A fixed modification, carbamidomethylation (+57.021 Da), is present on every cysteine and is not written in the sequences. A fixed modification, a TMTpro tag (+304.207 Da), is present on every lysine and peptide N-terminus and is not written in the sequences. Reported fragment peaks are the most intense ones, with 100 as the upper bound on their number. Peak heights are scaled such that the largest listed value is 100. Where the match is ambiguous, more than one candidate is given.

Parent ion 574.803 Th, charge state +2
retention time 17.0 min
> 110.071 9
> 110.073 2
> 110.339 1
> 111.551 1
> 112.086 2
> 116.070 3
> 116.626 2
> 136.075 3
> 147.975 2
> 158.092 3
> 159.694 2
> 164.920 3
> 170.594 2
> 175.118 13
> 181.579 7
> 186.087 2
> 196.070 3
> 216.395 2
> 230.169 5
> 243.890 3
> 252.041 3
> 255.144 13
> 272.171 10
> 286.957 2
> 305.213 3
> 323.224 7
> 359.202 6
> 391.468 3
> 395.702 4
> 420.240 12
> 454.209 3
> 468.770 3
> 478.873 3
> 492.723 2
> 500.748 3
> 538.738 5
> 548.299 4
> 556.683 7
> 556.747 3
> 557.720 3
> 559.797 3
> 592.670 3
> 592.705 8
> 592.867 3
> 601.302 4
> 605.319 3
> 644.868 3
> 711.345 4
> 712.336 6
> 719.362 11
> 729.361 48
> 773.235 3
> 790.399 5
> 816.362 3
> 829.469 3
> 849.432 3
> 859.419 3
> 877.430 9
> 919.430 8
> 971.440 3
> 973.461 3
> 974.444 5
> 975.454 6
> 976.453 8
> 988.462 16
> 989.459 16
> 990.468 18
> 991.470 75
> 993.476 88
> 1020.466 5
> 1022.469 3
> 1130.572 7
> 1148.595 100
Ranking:
#1 DQGNASPR [almost certain]
Modifications: only the fixed ones; Calculated monoisotopic mass: 1147.5906 Da; Matched intensity: 40%; From protein: SEC24 homolog C, COPII coat complex component (Sec24c, G3X972); Protein positions: 367-374; Protein's organism: Mus musculus
Fragment annotation:
imm(R-17): 112.086
y(1)-17: 158.092
y(1): 175.118
y(2)-17: 255.144
y(2): 272.171
cleaved tag: 305.213
y(3): 359.202
b(1): 420.240
b(2): 548.299
y(6): 601.302
b(3): 605.319
y(7)-18: 711.345
y(7)-17: 712.336
b(4): 719.362
y(7): 729.361
b(5): 790.399
a(6): 849.432
b(6)-18: 859.419
b(6): 877.430
precursor: 1148.595

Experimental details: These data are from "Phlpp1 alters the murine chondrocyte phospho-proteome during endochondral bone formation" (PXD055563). Sample organism: Mus musculus. Conditions of this sample: material: chondrocytes; extract: total protein (unenriched); fraction: 10. Peptides were produced with trypsin as the protease. Note that the instrument was Orbitrap Fusion Lumos.